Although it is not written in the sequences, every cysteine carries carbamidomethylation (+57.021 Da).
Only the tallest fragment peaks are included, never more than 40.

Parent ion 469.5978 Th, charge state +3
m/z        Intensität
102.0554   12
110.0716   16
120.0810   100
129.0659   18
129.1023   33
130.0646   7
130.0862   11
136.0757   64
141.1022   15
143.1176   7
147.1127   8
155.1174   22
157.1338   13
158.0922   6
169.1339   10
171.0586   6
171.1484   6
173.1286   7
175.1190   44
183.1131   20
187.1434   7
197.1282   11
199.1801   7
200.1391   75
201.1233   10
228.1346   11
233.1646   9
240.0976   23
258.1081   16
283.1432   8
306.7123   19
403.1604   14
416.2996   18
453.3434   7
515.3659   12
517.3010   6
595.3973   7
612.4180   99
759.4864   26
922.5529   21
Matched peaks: 102.0554 [immonium E], 120.0810 [immonium F], 136.0757 [immonium Y], 158.0922 [y1-17], 169.1339 [PV-28 internal], 175.1190 [y1], 197.1282 [PV internal], 200.1391 [a2], 228.1346 [b2], 240.0976 [EQ-18 internal], 258.1081 [EQ internal], 306.7123 [y5^2+], 416.2996 [y3], 515.3659 [y4], 517.3010 [y8-17^2+], 595.3973 [y5-17], 612.4180 [y5], 759.4864 [y6], 922.5529 [y7]
Top hit: NIEQYFPVLKR
Est. probability: 0.99
Elemental formula: C66H103N17O17; Theoretical neutral mass: 1405.7718 Da; Bond coverage: 7 of 10; Organism: Homo sapiens; Neutral mass: 1405.772 Da; Residues whose order the peaks leave open: N1-I2, E3-Q4, L9-K10

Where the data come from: The sample comes from Homo sapiens. Digestion protease: trypsin. Peptide fragmentation: HCD.